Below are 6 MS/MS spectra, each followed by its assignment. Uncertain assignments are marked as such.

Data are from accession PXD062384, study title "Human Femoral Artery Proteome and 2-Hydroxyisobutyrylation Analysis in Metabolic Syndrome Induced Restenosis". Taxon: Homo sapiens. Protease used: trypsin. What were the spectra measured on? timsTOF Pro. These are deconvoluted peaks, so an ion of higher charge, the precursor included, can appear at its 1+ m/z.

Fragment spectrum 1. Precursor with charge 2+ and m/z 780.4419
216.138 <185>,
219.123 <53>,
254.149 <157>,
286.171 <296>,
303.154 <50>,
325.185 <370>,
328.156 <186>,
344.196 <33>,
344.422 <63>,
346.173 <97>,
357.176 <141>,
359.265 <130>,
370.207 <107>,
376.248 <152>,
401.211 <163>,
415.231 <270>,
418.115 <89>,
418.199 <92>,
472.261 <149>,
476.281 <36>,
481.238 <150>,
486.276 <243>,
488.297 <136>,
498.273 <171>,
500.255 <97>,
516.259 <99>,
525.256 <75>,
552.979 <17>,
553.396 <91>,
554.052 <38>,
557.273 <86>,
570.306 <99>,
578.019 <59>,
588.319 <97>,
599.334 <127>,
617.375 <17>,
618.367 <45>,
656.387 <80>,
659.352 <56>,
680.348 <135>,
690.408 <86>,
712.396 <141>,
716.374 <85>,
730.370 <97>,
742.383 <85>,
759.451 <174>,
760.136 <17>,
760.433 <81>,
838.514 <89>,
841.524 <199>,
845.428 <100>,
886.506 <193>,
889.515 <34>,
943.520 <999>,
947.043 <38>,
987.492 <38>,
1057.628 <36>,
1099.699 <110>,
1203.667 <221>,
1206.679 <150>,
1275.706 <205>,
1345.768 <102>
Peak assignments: 943.520 -> y10+; 286.171 -> b3+; 486.276 -> b5-H2O+; 1203.667 -> y12+; 886.506 -> y9+; 472.261 -> y10++; 357.176 -> QEV internal; 359.265 -> y3+; 599.334 -> y5-NH3+; 1345.768 -> y14+; 656.387 -> b7-H2O+; 617.375 -> b6+
Candidate: TIAAFLGGAAAQEVIK, 60%

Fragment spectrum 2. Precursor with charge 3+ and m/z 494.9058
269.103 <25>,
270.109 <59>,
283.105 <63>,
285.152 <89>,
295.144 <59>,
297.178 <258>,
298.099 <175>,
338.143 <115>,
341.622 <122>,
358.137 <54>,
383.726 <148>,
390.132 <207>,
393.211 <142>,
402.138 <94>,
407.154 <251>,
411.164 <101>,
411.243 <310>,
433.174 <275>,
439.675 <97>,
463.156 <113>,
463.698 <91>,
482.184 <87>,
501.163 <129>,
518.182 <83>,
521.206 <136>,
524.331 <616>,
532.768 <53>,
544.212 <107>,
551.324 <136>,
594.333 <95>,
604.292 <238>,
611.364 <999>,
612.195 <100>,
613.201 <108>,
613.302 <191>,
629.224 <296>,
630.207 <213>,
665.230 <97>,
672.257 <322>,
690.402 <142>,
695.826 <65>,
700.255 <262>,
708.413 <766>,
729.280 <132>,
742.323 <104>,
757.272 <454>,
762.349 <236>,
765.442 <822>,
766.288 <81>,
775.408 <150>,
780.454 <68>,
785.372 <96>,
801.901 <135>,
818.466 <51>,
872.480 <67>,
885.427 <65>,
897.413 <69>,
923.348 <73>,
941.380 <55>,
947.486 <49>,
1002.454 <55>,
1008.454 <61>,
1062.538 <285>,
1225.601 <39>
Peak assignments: 611.364 -> y5+; 765.442 -> y7+; 708.413 -> y6+; 524.331 -> y4+; 757.272 -> b7-H2O+; 411.243 -> y3+; 629.224 -> b5-H2O+; 1062.538 -> y10+; 700.255 -> b6-H2O+; 297.178 -> y5-H2O++; 604.292 -> y11-H2O++; 630.207 -> b5-NH3+; 390.132 -> EYD(-h2o) internal; 613.302 -> y11++; 690.402 -> y6-H2O+; 501.163 -> b4-NH3+; 594.333 -> y5-NH3+; 518.182 -> b4+; 941.380 -> b9-H2O+; 818.466 -> y8-H2O+; 1225.601 -> y11+
Candidate: QEYD(-h2o)EAGPSIVHR, 80%; QEYDE(-h2o)AGPSIVHR, 10%
These differ only in where the modification sits.

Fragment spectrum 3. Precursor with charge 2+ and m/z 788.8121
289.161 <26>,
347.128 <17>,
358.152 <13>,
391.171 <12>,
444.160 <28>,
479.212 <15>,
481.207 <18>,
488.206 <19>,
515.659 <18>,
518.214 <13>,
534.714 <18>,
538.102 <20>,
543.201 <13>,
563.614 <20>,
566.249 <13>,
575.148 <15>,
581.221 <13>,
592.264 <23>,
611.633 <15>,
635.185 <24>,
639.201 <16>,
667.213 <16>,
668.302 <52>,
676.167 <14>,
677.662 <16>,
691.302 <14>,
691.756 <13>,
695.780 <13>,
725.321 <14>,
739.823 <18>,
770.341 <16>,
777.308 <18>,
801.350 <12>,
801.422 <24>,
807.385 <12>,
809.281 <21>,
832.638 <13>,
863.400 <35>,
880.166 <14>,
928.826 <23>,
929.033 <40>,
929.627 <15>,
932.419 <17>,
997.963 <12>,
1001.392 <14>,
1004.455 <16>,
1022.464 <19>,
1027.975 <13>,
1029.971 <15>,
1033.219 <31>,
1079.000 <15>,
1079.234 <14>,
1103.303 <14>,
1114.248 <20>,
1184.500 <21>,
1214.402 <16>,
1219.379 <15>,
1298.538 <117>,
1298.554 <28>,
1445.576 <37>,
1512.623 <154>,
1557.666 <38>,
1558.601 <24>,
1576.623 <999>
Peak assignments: 1576.623 -> precursor+; 1298.538 -> y11+; 668.302 -> y5+; 1445.576 -> y12+; 289.161 -> y2+; 592.264 -> y10++; 488.206 -> y4-NH3+; 932.419 -> y7+
Candidate: MM(ox)N(deam)GGHYTYSENR, 40%; M(ox)MN(deam)GGHYTYSENR, 20%
These differ only in where the modification sits.

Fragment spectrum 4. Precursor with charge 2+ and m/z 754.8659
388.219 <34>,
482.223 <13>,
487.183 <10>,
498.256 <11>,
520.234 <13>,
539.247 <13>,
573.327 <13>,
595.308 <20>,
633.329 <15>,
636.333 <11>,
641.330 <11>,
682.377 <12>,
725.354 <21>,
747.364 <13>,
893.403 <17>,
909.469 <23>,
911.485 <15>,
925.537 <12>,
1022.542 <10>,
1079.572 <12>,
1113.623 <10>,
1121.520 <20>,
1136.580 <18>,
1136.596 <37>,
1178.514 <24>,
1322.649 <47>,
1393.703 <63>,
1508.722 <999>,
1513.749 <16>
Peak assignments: 1508.722 -> precursor+; 1393.703 -> y15+; 1322.649 -> y14+; 1136.596 -> y12+; 388.219 -> y4+; 1178.514 -> b13+; 909.469 -> y9+; 1121.520 -> b12+; 633.329 -> y13++; 539.247 -> y5+; 1079.572 -> y11+; 1022.542 -> y10+; 487.183 -> b6+
Candidate: DAGEGGLSLAVEGPSK + a sodium ion in place of a proton (+21.982 Da) (site open), 90%

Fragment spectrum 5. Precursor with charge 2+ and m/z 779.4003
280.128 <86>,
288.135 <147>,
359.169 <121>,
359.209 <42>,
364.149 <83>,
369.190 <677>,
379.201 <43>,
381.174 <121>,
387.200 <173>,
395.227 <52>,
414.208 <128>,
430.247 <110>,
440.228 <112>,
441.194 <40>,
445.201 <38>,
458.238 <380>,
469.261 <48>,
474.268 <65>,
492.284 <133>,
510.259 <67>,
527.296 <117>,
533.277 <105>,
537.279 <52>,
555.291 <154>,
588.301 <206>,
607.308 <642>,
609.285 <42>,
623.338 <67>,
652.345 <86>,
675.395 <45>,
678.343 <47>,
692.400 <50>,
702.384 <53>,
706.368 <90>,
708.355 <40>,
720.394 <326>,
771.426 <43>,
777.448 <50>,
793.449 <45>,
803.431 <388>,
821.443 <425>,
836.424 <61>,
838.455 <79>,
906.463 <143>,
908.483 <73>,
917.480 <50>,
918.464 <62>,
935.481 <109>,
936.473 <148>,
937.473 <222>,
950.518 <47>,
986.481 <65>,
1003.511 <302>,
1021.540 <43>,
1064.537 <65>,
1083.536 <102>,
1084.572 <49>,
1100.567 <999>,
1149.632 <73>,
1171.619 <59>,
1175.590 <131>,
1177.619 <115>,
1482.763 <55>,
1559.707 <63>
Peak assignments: 1100.567 -> y10+; 369.190 -> b3-H2O+; 607.308 -> PPPSID internal; 458.238 -> b4+; 1003.511 -> y9+; 387.200 -> b3+; 555.291 -> b5+; 288.135 -> TW internal; 906.463 -> y8+; 381.174 -> y3+; 359.169 -> TWA internal; 527.296 -> a5+; 1177.619 -> b11+; 440.228 -> b4-H2O+; 430.247 -> a4+; 1083.536 -> y10-NH3+; 280.128 -> y2+; 652.345 -> b6+; 364.149 -> y3-NH3+; 1149.632 -> a11+; 623.338 -> PPSIDL internal; 1064.537 -> b10+; 986.481 -> y9-NH3+; 836.424 -> b8+; 537.279 -> b5-H2O+; 395.227 -> PPSI internal; 359.209 -> a3+; 609.285 -> y5+
Candidate: VTWAPPPSIDLTNF, 99%

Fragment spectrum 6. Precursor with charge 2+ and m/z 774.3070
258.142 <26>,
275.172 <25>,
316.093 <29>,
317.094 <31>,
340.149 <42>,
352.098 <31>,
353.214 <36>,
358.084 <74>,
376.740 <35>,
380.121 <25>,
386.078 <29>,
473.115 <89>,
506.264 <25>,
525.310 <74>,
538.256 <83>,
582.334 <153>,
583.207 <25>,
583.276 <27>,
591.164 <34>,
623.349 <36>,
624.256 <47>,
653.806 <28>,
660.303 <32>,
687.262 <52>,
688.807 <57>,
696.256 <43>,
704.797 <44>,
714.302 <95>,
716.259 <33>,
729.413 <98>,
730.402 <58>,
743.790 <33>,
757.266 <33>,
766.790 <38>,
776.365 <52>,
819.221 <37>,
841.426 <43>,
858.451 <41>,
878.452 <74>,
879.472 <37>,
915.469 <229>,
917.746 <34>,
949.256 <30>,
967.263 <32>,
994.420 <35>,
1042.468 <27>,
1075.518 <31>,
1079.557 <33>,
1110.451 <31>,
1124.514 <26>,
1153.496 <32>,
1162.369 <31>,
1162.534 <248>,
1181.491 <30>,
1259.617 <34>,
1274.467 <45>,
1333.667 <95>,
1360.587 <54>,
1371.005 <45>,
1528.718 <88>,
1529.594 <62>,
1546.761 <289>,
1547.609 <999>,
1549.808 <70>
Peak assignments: 1547.609 -> precursor+; 1162.534 -> y10+; 915.469 -> y8+; 582.334 -> y5+; 729.413 -> y6+; 473.115 -> b3+; 538.256 -> y9++; 525.310 -> y4+; 358.084 -> a2+; 841.426 -> y7-NH3+; 858.451 -> y7+; 819.221 -> b6+; 1075.518 -> y9+; 386.078 -> b2+; 258.142 -> y2-NH3+; 275.172 -> y2+
Candidate: C(cys)YSC(cam)GEFGHIQK, 85%